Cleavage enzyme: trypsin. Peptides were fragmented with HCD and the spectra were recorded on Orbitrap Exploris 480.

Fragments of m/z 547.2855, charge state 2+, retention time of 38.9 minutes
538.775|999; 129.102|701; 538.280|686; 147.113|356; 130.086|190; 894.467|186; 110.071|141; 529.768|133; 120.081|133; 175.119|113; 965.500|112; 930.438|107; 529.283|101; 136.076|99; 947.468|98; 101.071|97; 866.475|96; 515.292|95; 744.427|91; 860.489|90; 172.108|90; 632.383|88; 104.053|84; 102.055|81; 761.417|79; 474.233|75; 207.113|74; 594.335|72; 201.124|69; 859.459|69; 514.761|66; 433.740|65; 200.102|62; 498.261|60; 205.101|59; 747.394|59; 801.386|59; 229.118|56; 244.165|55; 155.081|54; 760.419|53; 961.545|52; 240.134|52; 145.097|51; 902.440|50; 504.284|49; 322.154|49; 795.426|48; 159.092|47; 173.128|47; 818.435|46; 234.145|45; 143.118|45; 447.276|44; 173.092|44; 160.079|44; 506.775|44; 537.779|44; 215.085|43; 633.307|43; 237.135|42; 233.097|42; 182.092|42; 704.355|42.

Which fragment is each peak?
101.071 -> a1 | 102.055 -> imm. E | 120.081 -> imm. F | 129.102 -> y1-H2O | 130.086 -> y1-NH3 | 147.113 -> y1 | 172.108 -> a2 | 173.128 -> internal-LS-CO | 182.092 -> b2-H2O | 200.102 -> b2 | 201.124 -> internal-LS | 474.233 -> b8²⁺ | 538.280 -> precursor-H2O²⁺ | 538.775 -> precursor-NH3²⁺ | 632.383 -> y5 | 747.394 -> y6 | 801.386 -> b7-NH3 | 894.467 -> y7 | 930.438 -> b8-NH3 | 947.468 -> b8 | 965.500 -> y8

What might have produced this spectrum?
QAFDRLSEK
Chance of being right: 99%

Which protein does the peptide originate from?
2-hydroxyacid dehydrogenase (BILFYP9_01137, A0A6N2SJ89, Bacteroides intestinalis), residues 276 to 284 (not unique: other genes encoding it, 6).